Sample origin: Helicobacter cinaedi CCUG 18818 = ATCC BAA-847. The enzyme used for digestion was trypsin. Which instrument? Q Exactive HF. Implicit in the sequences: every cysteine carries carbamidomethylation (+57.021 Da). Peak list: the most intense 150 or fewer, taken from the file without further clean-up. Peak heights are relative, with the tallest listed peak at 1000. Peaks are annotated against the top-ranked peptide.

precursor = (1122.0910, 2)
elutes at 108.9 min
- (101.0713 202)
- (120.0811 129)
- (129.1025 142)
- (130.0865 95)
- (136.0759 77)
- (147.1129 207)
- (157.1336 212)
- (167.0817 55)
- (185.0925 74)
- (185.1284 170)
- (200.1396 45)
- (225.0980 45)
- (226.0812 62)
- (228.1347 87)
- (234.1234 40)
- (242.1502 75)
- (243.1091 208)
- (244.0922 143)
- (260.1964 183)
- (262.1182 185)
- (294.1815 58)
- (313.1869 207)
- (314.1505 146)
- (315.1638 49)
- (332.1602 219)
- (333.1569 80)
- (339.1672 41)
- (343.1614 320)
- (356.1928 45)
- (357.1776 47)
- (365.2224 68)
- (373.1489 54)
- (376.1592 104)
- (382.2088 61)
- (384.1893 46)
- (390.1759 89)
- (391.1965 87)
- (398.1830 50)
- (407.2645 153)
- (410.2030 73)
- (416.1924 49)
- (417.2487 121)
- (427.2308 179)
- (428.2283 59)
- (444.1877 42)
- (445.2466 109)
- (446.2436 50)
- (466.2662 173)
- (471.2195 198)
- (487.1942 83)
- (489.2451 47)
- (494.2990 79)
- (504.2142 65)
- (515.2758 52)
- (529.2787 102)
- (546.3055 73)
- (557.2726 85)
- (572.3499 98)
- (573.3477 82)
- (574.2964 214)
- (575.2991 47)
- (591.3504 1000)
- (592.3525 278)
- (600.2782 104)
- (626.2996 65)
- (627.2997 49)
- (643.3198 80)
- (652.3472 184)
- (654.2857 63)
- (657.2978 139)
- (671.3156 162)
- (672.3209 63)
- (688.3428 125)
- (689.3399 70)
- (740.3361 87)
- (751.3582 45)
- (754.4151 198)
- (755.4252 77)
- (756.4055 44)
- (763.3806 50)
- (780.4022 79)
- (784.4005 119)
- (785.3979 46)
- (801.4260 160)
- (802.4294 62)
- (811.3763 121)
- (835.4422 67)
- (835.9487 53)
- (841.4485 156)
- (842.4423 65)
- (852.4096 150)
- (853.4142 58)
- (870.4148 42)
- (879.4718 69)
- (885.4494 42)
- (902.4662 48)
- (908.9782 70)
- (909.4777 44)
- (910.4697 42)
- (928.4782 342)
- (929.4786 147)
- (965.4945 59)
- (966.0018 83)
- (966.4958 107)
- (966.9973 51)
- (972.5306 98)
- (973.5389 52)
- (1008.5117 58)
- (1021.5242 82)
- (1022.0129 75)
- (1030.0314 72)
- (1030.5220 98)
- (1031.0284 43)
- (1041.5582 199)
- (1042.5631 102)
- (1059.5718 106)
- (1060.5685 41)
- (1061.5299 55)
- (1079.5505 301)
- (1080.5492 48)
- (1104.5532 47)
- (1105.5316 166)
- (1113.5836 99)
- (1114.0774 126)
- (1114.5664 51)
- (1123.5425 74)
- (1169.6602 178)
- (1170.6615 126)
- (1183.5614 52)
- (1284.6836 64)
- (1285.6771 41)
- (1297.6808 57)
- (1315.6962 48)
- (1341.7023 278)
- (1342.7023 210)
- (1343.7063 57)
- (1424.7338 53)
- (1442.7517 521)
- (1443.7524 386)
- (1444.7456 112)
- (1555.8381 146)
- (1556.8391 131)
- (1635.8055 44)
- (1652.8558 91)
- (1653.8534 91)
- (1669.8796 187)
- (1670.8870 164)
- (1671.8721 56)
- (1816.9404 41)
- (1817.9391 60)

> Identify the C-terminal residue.
Residue: lysine (K).

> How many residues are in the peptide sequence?
20 residues long.

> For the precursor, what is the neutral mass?
A neutral mass of 2242.167 Da follows from (m/z − 1.00728) × 2.

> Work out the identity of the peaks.
147.1129 → y1 +K
260.1964 → y2 +I
407.2645 → y3 +F
494.2990 → y4 +S
591.3504 → y5 +P
754.4151 → y6 +Y
841.4485 → y7 +S
928.4782 → y8 +S
1041.5582 → y9 +L
1169.6602 → y10 +K
1284.6836 → y11 +D
1341.7023 → y12 +G
1442.7517 → y13 +T
1555.8381 → y14 +I
1669.8796 → y15 +N
835.4422 → y15++
1816.9404 → y16 +F
908.9782 → y16++
966.0018 → y17++ +N
1030.0314 → y18++ +Q
185.1284 → b2 +AL
313.1869 → b3 +Q
427.2308 → b4 +N
574.2964 → b5 +F
688.3428 → b6 +N
801.4260 → b7 +I
902.4662 → b8 +T
1315.6962 → b12
129.1025 → y1-H2O
130.0865 → y1-NH3
1424.7338 → y13-H2O
1021.5242 → y18-NH3++
410.2030 → b4-NH3
557.2726 → b5-NH3
671.3156 → b6-NH3
784.4005 → b7-NH3
885.4494 → b8-NH3
1297.6808 → b12-H2O
1635.8055 → b15-NH3
157.1336 → a2
546.3055 → a5
1113.5836 → p-NH3++
167.0817 → internal-PS-H2O
185.0925 → internal-PS
200.1396 → internal-NI-CO
228.1347 → internal-NI
234.1234 → internal-NF-CO
242.1502 → internal-LQ
243.1091 → internal-QN
262.1182 → internal-NF
314.1505 → internal-PSF-H2O
332.1602 → internal-PSF
356.1928 → internal-LQN
376.1592 → internal-NFN
390.1759 → internal-QNF
445.2466 → internal-PSFI
489.2451 → internal-NFNI
101.0713 → Q immonium
120.0811 → F immonium
136.0759 → Y immonium
575.2991 → b5 13C
592.3525 → y5 13C
672.3209 → b6-NH3 13C
689.3399 → b6 13C
755.4252 → y6 13C
785.3979 → b7-NH3 13C
802.4294 → b7 13C
835.9487 → y15++ 13C
909.4777 → y16++ 13C
929.4786 → y8 13C
966.4958 → y17++ 13C
966.9973 → y17++ 13C2
1042.5631 → y9 13C
1114.0774 → p-NH3++ 13C
1170.6615 → y10 13C
1285.6771 → y11 13C
1342.7023 → y12 13C
1343.7063 → y12 13C2
1443.7524 → y13 13C
1444.7456 → y13 13C2
1556.8391 → y14 13C
1670.8870 → y15 13C
1817.9391 → y16 13C

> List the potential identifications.
1. ALQNFNITGDKLSSYPSFIK - 99%

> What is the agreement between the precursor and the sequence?
Calc. m/z 1122.0890, error +1.8 ppm.